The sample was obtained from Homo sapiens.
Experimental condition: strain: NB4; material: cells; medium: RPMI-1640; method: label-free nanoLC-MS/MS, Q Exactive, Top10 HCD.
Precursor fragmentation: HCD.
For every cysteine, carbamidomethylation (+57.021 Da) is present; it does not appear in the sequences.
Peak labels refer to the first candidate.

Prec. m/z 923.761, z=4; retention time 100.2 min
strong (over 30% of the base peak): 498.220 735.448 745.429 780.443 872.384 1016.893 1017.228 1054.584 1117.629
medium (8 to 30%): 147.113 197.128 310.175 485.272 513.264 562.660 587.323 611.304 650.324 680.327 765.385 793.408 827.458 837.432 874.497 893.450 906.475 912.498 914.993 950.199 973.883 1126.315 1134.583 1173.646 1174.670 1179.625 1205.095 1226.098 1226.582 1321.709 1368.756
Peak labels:
147.11 → y1 +K
310.18 → y2 +Y
735.45 → y12++
562.66 → y14+++ +TD
1117.63 → y19++
745.43 → y19+++
912.50 → y23+++
950.20 → y24+++ +L
973.88 → y25+++ +A
1016.89 → y26+++ +E
1054.58 → y27+++ +L
513.26 → b6-H2O
1017.23 → y26+++ M+1
Candidates, best first: {"ASGTTLLEALDCILPPTRPTDKPLRLPLQDVYK": 0.90}
Modified residues: only the fixed ones
Elemental formula: C165H275N43O50S
Calculated mass: 3691.0019 Da
Explained intensity: 43%
Cleavages seen: 10 of 32
Precursor neutral mass: 3691.015 Da
Order not shown by the fragments: A1-L6, D11-L14, P15-P19, T20-D21, K22-V31